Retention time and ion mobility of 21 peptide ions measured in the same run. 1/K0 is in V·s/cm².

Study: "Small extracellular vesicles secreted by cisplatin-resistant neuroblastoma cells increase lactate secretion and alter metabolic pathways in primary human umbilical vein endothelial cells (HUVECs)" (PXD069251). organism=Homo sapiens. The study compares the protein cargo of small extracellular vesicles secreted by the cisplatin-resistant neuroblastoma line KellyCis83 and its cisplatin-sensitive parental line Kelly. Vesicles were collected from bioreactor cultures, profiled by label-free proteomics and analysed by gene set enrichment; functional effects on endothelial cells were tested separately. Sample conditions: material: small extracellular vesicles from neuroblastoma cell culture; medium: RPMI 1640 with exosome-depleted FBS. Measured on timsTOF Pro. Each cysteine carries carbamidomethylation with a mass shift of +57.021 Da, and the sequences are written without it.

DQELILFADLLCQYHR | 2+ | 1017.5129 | 55.9 min | 1.250
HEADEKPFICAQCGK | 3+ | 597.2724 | 13.2 min | 0.869
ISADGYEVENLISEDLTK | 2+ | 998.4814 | 47.5 min | 1.153
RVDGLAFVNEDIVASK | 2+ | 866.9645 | 35.2 min | 1.089
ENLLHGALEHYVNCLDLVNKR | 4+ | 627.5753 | 41.8 min | 0.864
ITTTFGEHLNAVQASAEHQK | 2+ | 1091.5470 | 22.5 min | 1.229
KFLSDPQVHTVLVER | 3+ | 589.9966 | 25.7 min | 0.856
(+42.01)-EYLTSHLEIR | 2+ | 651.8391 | 33.0 min | 0.962
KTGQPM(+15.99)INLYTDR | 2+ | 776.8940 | 19.9 min | 1.014
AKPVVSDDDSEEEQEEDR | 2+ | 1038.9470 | 11.9 min | 1.112
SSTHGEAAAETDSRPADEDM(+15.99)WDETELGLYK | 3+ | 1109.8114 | 30.4 min | 1.025
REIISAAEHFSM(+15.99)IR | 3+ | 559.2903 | 24.8 min | 0.872
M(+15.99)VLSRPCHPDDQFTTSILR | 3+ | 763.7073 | 27.6 min | 0.910
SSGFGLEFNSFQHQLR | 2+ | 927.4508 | 37.1 min | 1.161
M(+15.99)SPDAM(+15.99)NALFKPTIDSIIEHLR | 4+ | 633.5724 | 48.7 min | 0.909
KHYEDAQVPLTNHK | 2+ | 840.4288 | 10.3 min | 1.052
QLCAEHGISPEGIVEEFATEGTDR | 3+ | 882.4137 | 46.6 min | 0.983
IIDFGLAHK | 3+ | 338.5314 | 26.4 min | 0.699
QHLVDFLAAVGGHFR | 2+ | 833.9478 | 42.4 min | 1.148
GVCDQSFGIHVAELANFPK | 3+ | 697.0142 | 42.5 min | 0.948
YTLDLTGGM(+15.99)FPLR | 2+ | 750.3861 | 43.8 min | 1.011